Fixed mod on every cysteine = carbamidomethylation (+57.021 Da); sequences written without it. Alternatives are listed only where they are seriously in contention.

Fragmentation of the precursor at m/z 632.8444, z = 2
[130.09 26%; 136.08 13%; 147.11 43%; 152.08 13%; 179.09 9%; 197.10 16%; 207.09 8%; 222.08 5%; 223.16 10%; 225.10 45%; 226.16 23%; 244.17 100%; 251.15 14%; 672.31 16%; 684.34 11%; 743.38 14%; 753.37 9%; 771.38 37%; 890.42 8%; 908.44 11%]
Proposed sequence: HSSFVNVHLPK (confidence 99%)
Chemical formula: C58H89N17O15 | Monoisotopic mass: 1263.6724 Da | Mass error: +1.5 ppm | Intensity explained: 88% | Bond coverage: 6 of 10 | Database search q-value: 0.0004 | Observed mass: 1263.674 Da | Order not shown by the fragments: H1-S2, S3-N6
Marked peaks:
147.11: y1
244.17: y2
225.10: b2
672.31: b6
771.38: b7
908.44: b8
130.09: y1-NH3
226.16: y2-H2O
207.09: b2-H2O
753.37: b7-H2O
890.42: b8-H2O
197.10: a2
743.38: a7
223.16: internal HL-CO
251.15: internal HL

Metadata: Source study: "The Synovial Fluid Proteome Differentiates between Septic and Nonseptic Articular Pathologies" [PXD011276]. The sample comes from Equus caballus. Experimental condition: material: synovial fluid; health: healthy; collection: post mortem, abattoir; extract: ProteoMiner low-abundance protein enrichment, on-bead tryptic digest. Cleaved with trypsin. Mass spectrometer used: Q Exactive.